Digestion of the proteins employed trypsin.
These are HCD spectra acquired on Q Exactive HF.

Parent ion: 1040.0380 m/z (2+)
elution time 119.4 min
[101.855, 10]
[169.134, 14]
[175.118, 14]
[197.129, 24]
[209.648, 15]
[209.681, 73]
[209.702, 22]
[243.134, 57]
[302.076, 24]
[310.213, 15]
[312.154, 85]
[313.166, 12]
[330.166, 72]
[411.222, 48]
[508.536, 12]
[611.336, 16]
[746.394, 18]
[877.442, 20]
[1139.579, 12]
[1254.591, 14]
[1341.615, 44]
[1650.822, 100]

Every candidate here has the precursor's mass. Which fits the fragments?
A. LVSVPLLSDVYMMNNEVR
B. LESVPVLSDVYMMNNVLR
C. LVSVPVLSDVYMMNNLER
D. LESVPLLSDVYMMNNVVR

Answer: B
Matches among the b and y ions: 1 for A, 9 for B, 1 for C and 4 for D.

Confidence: firm, 99%
Matched peaks:
- 169.134: internal-VP-CO
- 175.118: y1
- 197.129: internal-VP
- 243.134: b2
- 310.213: internal-PVL
- 312.154: b3-H2O
- 330.166: b3
- 411.222: b4-H2O
- 611.336: internal-PVLSDV
- 746.394: y6
- 877.442: y7
- 1139.579: y9
- 1254.591: y10
- 1341.615: y11
- 1650.822: y14